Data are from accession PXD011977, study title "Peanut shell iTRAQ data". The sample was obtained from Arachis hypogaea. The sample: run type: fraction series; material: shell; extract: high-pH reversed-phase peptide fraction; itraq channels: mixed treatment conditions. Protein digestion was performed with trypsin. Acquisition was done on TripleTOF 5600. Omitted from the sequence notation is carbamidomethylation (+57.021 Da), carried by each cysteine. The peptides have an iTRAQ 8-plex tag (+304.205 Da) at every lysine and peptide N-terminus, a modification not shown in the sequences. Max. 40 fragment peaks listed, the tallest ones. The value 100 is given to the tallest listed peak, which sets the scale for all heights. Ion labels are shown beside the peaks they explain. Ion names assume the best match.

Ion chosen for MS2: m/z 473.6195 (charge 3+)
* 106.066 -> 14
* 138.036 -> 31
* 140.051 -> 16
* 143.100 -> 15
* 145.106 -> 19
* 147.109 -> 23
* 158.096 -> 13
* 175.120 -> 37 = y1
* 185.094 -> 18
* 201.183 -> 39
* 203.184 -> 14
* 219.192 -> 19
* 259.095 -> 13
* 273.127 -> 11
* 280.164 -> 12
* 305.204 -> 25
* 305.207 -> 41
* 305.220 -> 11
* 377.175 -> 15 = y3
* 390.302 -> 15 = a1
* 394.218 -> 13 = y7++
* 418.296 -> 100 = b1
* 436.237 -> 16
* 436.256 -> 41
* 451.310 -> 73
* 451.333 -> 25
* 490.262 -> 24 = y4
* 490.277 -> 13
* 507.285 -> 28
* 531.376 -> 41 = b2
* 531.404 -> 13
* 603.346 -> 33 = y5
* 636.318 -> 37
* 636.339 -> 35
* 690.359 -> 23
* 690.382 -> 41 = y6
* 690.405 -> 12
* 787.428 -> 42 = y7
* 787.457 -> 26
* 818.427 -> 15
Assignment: LITPSILSDR
Chance of being right: 99%
Other possibilities: nothing close
Backbone bonds with an ion: 8 of 9
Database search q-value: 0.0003
Residues whose order the peaks leave open: S8-D9